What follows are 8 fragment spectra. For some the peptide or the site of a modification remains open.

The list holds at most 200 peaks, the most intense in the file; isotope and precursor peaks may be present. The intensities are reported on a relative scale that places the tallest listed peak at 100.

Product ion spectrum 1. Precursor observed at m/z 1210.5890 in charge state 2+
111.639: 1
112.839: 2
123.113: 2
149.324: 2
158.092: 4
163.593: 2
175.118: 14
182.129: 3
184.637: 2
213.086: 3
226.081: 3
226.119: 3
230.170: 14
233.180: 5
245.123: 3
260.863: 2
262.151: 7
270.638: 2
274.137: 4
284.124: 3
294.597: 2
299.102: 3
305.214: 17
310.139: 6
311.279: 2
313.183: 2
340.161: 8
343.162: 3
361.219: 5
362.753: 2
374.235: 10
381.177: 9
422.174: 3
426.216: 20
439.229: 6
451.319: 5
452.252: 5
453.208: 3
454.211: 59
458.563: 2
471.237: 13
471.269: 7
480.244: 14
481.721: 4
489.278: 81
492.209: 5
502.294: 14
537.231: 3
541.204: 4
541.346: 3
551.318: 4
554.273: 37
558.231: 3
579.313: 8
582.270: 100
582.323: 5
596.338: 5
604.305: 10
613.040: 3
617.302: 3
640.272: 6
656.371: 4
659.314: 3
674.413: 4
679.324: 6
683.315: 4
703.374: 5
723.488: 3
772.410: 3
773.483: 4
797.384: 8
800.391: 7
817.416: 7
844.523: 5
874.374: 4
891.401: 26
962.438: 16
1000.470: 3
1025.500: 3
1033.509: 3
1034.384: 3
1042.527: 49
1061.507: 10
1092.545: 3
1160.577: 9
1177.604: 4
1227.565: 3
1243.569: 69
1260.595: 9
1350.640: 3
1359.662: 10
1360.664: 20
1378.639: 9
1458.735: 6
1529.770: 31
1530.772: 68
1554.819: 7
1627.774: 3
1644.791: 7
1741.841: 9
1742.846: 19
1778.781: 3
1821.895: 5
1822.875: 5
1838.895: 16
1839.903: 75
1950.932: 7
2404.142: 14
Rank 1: [+304.2071]-C[+45.9877]QPPDAVVW[+31.9898]PQNVDQVSR (uncertain, 40%); alternatively none of these (uncertain, 60%)
Fragment matches: 158.092: y1-NH3 | 175.118: y1 | 213.086: int. PD | 226.119: int. QP | 245.123: y2-NH3 | 262.151: y2 | 284.124: int. PDA | 305.214: intact tag | 310.139: int. PPD | 340.161: int. PQN | 343.162: int. VDQ | 361.219: y3 | 381.177: int. PPDA | 426.216: a1 | 439.229: int. PQNV | 454.211: b1 | 471.269: y4-H2O | 480.244: int. PPDAV | 489.278: y4 | 554.273: a2 | 558.231: int. W[+31.9898]PQN | 579.313: int. PPDAVV | 582.270: b2 | 604.305: y5 | 679.324: b3 | 703.374: y6 | 800.391: y7-NH3 | 817.416: y7 | 874.374: b5-NH3 | 891.401: b5 | 962.438: b6 | 1025.500: y9-NH3 | 1033.509: a7 | 1042.527: y9 | 1061.507: b7 | 1160.577: b8 | 1243.569: y10-NH3 | 1260.595: y10 | 1359.662: y11 | 1378.639: b9 | 1458.735: y12 | 1529.770: y13 | 1627.774: y14-NH3 | 1644.791: y14 | 1741.841: y15 | 1838.895: y16

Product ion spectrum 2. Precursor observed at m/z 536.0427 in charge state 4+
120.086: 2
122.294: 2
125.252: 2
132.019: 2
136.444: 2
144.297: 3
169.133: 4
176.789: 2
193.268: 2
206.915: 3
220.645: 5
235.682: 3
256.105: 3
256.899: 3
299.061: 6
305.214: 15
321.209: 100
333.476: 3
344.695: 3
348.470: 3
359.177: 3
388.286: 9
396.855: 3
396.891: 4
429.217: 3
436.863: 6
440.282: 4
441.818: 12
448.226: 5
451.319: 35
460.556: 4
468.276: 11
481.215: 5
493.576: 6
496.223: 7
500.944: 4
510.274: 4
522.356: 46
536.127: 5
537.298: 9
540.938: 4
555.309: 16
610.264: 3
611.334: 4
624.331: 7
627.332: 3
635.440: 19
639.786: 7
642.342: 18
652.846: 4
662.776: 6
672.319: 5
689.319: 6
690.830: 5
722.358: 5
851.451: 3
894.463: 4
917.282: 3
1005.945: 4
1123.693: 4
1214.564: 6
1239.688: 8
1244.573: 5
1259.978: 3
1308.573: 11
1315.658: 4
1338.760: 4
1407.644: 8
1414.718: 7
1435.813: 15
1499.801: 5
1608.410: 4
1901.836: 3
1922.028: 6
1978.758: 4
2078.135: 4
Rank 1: (+304.21)-YSSPVDM(+15.99)LGVVLAK(+304.21) with a calcium ion in place of two protons (+37.947 Da); the site is not settled (probable, 85%); alternatively none of these (outside chance, 15%)
Fragment matches: 305.214: intact tag | 440.282: a1 | 451.319: y1 | 468.276: b1 | 522.356: y2 | 555.309: b2 | 624.331: b3-H2O | 635.440: y3 | 642.342: b3 | 1239.688: y9-CH4SO | 1244.573: b9-CH4SO | 1308.573: b9 | 1338.760: y10-CH4SO | 1407.644: b10 | 1435.813: y11-CH4SO | 1499.801: y11

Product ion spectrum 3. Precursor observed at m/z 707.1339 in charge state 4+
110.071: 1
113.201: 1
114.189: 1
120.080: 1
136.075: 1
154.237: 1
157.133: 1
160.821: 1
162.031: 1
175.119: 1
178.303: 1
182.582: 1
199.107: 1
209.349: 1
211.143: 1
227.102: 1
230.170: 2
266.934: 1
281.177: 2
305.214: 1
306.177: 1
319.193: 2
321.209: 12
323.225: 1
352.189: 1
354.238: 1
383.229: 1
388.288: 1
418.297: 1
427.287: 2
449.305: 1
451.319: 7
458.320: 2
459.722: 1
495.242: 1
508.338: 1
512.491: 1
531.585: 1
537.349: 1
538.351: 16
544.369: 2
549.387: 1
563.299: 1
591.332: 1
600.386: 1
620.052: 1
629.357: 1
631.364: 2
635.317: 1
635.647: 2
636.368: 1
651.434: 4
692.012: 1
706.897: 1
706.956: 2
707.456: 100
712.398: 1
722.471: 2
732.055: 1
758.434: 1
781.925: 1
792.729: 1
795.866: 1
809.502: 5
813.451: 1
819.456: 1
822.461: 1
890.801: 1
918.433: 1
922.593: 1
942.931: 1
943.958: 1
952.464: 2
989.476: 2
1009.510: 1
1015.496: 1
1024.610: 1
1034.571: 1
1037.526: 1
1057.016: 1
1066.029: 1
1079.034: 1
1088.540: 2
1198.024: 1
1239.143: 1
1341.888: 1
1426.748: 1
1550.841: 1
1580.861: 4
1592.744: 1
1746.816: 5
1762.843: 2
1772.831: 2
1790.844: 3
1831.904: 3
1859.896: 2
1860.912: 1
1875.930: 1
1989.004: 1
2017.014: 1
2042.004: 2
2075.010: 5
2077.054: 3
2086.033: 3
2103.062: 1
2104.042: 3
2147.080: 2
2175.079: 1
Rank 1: unidentified

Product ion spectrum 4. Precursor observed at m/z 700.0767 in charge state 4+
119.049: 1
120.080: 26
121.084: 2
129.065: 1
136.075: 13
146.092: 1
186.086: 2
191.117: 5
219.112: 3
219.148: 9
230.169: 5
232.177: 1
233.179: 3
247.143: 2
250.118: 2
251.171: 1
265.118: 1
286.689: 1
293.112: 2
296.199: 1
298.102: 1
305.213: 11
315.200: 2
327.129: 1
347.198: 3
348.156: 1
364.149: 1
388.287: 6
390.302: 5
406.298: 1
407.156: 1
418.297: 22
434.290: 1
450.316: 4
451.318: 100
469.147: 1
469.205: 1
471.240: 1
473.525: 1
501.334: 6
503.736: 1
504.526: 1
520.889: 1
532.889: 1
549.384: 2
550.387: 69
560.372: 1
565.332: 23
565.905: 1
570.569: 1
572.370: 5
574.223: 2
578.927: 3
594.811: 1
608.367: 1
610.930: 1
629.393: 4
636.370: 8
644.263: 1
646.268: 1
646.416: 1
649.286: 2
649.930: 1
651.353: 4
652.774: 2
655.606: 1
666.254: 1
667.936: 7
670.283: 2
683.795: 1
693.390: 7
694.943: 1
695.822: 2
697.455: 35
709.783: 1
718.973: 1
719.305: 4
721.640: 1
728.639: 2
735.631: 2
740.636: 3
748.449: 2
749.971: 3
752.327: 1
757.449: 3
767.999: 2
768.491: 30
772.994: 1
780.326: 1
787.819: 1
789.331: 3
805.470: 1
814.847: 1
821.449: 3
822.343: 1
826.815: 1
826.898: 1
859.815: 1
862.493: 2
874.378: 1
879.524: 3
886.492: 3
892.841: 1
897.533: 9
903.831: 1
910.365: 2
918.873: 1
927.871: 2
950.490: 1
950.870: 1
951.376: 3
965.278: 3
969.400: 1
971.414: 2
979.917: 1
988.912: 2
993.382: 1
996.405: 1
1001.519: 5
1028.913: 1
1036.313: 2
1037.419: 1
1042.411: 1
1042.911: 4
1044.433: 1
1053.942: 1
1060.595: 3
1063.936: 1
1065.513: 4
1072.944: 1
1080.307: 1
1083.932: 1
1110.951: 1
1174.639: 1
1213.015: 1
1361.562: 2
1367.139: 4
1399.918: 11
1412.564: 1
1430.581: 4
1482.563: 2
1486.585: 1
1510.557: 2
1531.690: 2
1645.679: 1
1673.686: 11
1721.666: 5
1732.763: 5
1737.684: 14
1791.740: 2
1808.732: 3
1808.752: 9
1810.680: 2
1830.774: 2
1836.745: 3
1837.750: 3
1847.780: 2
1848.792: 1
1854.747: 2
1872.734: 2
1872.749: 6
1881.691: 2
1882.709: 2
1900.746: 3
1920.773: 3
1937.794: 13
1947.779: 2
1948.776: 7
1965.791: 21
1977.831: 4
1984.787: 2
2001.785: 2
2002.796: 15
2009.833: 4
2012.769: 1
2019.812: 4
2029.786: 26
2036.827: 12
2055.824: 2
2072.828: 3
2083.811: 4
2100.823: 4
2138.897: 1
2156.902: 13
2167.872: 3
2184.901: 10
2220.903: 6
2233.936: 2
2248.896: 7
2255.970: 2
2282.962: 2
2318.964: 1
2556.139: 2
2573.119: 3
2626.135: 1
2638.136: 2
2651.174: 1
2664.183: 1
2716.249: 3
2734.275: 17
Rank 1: unknown

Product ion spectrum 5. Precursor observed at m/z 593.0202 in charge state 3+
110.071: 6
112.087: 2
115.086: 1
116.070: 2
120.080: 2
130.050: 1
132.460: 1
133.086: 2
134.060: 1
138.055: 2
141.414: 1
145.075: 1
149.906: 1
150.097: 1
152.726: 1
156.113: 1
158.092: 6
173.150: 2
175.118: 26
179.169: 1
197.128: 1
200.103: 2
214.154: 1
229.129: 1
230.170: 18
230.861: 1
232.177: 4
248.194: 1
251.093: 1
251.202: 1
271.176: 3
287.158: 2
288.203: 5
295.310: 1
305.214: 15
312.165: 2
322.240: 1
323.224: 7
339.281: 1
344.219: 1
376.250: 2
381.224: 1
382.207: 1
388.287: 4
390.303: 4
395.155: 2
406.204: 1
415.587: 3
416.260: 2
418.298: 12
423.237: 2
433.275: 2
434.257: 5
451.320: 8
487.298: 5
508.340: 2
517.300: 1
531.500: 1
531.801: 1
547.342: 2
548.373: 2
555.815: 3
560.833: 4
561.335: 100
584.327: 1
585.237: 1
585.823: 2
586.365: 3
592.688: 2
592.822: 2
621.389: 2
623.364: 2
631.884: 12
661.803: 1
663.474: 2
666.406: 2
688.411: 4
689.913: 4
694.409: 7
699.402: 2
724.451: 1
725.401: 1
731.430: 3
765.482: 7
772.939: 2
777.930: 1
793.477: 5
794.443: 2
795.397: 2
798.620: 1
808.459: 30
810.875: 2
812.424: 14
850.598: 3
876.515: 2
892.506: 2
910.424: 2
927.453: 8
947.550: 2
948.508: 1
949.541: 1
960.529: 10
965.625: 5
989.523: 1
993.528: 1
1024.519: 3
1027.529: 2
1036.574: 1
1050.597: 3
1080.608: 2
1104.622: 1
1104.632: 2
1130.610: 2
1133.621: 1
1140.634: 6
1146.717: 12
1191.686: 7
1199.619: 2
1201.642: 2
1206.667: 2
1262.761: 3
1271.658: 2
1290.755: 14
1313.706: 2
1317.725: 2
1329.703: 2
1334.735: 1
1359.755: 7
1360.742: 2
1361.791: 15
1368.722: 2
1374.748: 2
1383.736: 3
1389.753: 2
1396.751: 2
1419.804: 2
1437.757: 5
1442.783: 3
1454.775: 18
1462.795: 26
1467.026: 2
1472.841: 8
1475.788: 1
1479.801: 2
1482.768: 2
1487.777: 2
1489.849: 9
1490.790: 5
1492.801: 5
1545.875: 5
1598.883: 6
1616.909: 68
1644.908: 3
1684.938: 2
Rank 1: (+304.21)-LK(+304.21)DD(-18.01)EVAQLR (uncertain, 45%); alternatively (+304.21)-LK(+304.21)DDE(-18.01)VAQLR (uncertain, 45%)
Fragment matches, assuming the first: 112.087: imm. R-NH3 | 158.092: y1-NH3 | 175.118: y1 | 271.176: y2-NH3 | 288.203: y2 | 305.214: intact tag | 390.303: a1 | 416.260: y3 | 418.298: b1 | 487.298: y4 | 586.365: y5 | 795.397: y7-NH3 | 812.424: y7 | 850.598: b2 | 910.424: y8-NH3 | 927.453: y8 | 965.625: b3 | 1191.686: b5 | 1262.761: a6 | 1290.755: b6 | 1359.755: y9 | 1361.791: b7 | 1489.849: b8

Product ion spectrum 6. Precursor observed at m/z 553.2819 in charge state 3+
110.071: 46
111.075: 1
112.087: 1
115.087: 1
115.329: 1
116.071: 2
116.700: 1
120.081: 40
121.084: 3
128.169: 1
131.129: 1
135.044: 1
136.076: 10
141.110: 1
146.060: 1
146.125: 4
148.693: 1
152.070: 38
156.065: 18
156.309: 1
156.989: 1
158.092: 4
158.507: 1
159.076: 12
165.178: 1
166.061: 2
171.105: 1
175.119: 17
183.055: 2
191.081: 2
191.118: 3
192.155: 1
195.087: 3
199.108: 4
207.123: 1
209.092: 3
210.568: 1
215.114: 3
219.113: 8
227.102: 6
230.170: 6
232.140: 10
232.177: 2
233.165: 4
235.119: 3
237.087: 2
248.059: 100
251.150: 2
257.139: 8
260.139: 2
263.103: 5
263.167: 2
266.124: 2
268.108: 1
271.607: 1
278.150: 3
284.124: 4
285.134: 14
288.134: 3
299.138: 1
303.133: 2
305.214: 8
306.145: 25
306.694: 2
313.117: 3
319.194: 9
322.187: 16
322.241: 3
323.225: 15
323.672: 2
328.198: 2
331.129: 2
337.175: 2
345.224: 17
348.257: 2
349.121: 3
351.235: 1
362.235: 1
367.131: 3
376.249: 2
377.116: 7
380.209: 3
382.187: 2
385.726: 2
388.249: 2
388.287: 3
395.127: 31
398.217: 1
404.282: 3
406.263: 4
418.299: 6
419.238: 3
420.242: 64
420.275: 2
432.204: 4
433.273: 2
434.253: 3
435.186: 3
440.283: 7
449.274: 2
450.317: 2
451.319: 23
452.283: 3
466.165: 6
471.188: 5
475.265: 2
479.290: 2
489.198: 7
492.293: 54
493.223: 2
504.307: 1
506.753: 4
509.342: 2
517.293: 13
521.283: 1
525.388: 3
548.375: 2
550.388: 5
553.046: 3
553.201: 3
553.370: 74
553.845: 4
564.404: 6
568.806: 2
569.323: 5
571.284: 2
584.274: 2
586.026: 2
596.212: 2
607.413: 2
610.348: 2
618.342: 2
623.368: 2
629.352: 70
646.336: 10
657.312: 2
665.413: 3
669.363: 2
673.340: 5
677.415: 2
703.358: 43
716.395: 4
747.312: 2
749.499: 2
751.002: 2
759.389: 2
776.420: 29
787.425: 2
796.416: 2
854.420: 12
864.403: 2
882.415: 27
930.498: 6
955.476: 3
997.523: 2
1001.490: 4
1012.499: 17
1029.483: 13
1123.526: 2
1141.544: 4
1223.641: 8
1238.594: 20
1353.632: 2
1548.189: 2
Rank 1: no peptide assigned

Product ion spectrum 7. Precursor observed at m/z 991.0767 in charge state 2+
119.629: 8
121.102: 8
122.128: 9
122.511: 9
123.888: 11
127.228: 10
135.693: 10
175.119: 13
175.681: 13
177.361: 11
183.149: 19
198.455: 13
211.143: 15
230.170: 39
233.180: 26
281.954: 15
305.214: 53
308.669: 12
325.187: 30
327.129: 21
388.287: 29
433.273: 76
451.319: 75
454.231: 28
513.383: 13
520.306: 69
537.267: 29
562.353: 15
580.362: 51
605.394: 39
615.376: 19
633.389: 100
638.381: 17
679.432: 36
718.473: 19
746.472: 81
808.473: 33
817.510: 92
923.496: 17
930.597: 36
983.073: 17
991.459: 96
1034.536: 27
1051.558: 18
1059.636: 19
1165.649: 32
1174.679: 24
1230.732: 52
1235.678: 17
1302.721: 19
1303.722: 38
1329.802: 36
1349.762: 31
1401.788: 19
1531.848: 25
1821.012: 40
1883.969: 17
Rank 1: (+304.21)-QSILAIQN(+0.98)EVEK(+304.21) (probable, 95%)
Mods: a TMTpro tag on the N-terminus, deamidation on N8 and a TMTpro tag on K12
Backbone bonds with an ion: 11 of 11
Order not shown by the fragments: none
Fragment matches: 305.214: intact tag | 433.273: b1 | 451.319: y1 | 520.306: b2 | 562.353: y2-H2O | 580.362: y2 | 605.394: a3 | 615.376: b3-H2O | 633.389: b3 | 679.432: y3 | 718.473: a4 | 746.472: b4 | 808.473: y4 | 817.510: b5 | 923.496: y5 | 930.597: b6 | 1034.536: y6-NH3 | 1051.558: y6 | 1235.678: y8 | 1302.721: b9 | 1401.788: b10 | 1531.848: y11-NH3

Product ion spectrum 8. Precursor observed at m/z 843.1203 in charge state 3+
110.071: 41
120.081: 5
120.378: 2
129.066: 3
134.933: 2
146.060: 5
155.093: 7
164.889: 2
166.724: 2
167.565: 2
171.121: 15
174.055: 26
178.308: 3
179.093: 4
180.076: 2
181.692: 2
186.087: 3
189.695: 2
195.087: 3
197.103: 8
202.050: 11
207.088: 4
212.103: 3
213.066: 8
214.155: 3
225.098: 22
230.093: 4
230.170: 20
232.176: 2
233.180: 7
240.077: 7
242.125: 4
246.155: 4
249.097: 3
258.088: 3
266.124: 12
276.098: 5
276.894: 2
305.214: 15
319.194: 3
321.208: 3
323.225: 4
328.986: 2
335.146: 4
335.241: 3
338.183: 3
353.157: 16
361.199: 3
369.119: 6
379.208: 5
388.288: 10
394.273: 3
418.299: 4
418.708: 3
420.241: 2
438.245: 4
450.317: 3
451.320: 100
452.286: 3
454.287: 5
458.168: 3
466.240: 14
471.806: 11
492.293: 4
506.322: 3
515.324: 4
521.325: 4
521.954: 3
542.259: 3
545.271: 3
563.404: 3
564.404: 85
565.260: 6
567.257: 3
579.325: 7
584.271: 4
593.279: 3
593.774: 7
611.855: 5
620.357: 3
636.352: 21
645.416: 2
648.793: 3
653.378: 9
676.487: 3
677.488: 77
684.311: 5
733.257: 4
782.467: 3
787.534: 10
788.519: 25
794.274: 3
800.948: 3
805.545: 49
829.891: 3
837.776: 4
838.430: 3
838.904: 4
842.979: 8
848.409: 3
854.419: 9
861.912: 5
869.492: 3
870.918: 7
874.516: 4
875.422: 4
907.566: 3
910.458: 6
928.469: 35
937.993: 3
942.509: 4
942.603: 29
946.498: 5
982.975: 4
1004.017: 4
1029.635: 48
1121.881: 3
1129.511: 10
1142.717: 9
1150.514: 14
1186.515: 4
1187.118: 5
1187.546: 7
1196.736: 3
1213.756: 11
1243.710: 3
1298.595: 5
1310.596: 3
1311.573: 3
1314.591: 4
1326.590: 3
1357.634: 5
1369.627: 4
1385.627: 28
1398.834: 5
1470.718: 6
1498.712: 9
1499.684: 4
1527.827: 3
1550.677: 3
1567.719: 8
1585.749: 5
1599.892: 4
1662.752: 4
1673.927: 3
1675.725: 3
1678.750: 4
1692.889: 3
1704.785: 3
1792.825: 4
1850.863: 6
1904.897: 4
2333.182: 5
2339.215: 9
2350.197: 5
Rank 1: (+304.21)-S(+79.97)LDWGWGQAISHQLLK(+304.21) (uncertain, 60%); alternatively none of these (uncertain, 40%)
Fragment matches: 110.071: imm. H | 186.087: int. GQ | 197.103: int. SH-CO | 207.088: int. SH-H2O | 225.098: int. SH | 266.124: int. HQ | 305.214: intact tag | 335.146: int. SHQ-H2O | 338.183: int. ISH | 353.157: int. SHQ | 379.208: int. HQL | 451.320: y1 | 466.240: int. ISHQ | 471.806: y5²⁺ | 492.293: int. HQLL | 506.322: y6-H2O²⁺ | 515.324: y6²⁺ | 564.404: y2 | 677.488: y3 | 787.534: y4-H2O | 788.519: y4-NH3 | 805.545: y4 | 861.912: b12²⁺ | 942.603: y5 | 1029.635: y6 | 1129.511: b6 | 1142.717: y7 | 1186.515: b7 | 1196.736: y8-NH3 | 1213.756: y8 | 1314.591: b8 | 1357.634: a9 | 1385.627: b9 | 1398.834: y10 | 1470.718: a10 | 1498.712: b10 | 1567.719: b11-H2O | 1585.749: b11 | 1704.785: b12-H2O | 1850.863: b13

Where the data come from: Taxon: Mus musculus. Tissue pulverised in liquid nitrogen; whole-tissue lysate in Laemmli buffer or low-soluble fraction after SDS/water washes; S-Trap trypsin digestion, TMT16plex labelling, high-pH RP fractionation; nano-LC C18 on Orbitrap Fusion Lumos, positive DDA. Proteins were subjected to digestion with trypsin. Acquired on Orbitrap Fusion Lumos.